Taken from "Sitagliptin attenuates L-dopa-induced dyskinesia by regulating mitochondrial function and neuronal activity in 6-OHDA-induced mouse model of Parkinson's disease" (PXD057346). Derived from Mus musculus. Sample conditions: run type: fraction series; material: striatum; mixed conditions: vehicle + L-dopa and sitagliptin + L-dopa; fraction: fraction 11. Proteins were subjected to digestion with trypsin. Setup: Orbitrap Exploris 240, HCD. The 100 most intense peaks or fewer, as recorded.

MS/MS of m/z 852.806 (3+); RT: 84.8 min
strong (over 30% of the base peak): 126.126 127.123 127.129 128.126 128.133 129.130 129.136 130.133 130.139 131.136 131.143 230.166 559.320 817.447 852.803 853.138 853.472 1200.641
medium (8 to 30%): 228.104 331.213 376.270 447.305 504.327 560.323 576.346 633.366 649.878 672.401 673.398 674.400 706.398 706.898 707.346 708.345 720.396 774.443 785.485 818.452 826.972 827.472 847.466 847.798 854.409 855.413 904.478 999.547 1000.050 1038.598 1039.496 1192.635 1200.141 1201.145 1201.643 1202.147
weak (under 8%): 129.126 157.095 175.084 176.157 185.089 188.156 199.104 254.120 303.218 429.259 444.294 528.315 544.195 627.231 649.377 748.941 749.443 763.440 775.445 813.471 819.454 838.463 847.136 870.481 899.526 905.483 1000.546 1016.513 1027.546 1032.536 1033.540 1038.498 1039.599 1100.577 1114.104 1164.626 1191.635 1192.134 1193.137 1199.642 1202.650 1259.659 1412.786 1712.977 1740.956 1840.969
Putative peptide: (+229.16)-TLDLLNRLENIQSPSEQK(+229.16)
Confidence: 99%
Mods: a TMT 6/10/11-plex tag on the N-terminus and a TMT 6/10/11-plex tag on K18
Molecular formula: C105[13C]8H192N28[15N]2O36
Explained intensity: 64%
Bonds covered: 16 of 17
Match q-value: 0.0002
Source protein: A-kinase anchor protein 6 (Akap6, Q2VEB4)
Protein's organism: Mus musculus
Precursor neutral mass: 2555.396 Da
What each peak is: 376.270 -> y1, 504.327 -> y2, 633.366 -> y3, 720.396 -> y4, 817.447 -> y5, 904.478 -> y6, 1032.536 -> y7, 1259.659 -> y9, 999.547 -> y15(2+), 331.213 -> b1, 444.294 -> b2, 559.320 -> b3, 672.401 -> b4, 785.485 -> b5, 899.526 -> b6, 528.315 -> b7(2+), 649.377 -> b9(2+), 706.398 -> b10(2+), 826.972 -> b12(2+), 870.481 -> b13(2+), 1038.598 -> b7-NH3, 576.346 -> b8-NH3(2+), 303.218 -> a1, 847.136 -> prec-NH3(3+), 852.803 -> prec(3+), 157.095 -> SP-CO internal, 185.089 -> SP internal, 230.166 -> whole tag, 126.126 -> reporter ion, 127.123 -> reporter ion, 127.129 -> reporter ion, 128.126 -> reporter ion, 128.133 -> reporter ion, 129.126 -> reporter ion, 129.130 -> reporter ion, 129.136 -> reporter ion, 130.133 -> reporter ion, 130.139 -> reporter ion, 131.136 -> reporter ion, 131.143 -> reporter ion, 560.323 -> b3 iso1, 706.898 -> b10(2+) iso1, 818.452 -> y5 iso1, 819.454 -> y5 iso2, 827.472 -> b12(2+) iso1, 847.466 -> prec-NH3(3+) iso1, 847.798 -> prec-NH3(3+) iso2, 905.483 -> y6 iso1, 1000.050 -> y15(2+) iso1, 1000.546 -> y15(2+) iso2, 1033.540 -> y7 iso1, 1039.599 -> b7-NH3 iso1